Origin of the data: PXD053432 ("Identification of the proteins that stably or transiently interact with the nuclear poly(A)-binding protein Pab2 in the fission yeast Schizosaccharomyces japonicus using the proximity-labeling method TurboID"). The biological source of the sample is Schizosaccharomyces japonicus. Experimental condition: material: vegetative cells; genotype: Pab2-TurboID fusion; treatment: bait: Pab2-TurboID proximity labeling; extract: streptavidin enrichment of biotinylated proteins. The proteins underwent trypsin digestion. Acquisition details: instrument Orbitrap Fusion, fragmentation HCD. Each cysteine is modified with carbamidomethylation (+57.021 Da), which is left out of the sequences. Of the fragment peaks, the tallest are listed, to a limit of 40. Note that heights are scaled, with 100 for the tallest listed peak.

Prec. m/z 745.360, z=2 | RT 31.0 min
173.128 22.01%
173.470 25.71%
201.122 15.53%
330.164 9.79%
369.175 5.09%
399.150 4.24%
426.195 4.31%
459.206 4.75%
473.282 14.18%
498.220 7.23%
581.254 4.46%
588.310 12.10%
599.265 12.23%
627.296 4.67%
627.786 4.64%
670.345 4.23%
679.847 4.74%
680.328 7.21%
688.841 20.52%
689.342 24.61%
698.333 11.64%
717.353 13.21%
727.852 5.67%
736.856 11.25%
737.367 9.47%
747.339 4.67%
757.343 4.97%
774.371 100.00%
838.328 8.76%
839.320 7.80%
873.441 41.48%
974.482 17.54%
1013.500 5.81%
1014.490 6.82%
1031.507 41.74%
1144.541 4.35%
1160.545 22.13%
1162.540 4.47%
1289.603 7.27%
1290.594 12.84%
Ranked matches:
  SLEEGTVGEDALNR: 0.99
Modifications: none; Theoretical neutral mass: 1488.7056 Da; Backbone bonds with an ion: 9 of 13; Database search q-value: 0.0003; Source protein: Uncharacterized protein (new4, B6JYA6); Taxon: Schizosaccharomyces japonicus; Observed mass: 1488.705 Da; Residues whose order the peaks leave open: S1-L2, A11-R14
Explained peaks: 774.371 (y7); 1031.507 (y10); 873.441 (y8); 1160.545 (y11); 173.128 (a2); 974.482 (y9); 201.122 (b2); 473.282 (y4); 717.353 (y6); 599.265 (b6-H2O); 588.310 (y5); 698.333 (b7-H2O); 736.856 (parent-NH3^2+); 330.164 (b3); 1289.603 (y12); 498.220 (b5-H2O); 1014.490 (y10-NH3); 1013.500 (y10-H2O); 757.343 (y7-NH3); 459.206 (b4)